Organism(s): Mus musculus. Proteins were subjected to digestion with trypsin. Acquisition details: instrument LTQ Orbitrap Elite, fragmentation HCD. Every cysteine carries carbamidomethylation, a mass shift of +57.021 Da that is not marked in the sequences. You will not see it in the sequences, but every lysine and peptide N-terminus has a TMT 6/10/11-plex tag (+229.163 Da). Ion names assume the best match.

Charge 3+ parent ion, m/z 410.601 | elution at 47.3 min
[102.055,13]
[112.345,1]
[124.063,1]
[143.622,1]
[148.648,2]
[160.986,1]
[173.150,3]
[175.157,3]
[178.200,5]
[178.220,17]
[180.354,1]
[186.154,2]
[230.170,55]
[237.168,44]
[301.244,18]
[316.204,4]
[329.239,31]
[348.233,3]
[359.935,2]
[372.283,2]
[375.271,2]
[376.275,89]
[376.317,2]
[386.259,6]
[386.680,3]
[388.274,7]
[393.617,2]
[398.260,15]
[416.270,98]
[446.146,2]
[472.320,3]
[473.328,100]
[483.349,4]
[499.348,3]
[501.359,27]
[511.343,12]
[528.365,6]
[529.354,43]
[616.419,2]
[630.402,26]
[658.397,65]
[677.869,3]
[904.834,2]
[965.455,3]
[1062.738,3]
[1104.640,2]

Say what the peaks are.
376.275	y1 +K
473.328	y2 +P
237.168	y2++
329.239	b1 +V
416.270	b2 +S
529.354	b3 +I
658.397	b4 +E
398.260	b2-H2O
511.343	b3-H2O
301.244	a1
388.274	a2
501.359	a3
630.402	a4
102.055	imm. E
230.170	cleaved tag

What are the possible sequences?
VSIEVPK (prob. 0.99)

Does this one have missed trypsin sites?
Missed cleavages: none.

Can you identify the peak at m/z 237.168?
m/z 237.168 represents y2++, namely the last 2 residues (PK), charge 2+.

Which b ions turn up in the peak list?
b1, b2, b3 and b4.

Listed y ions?
y1 and y2.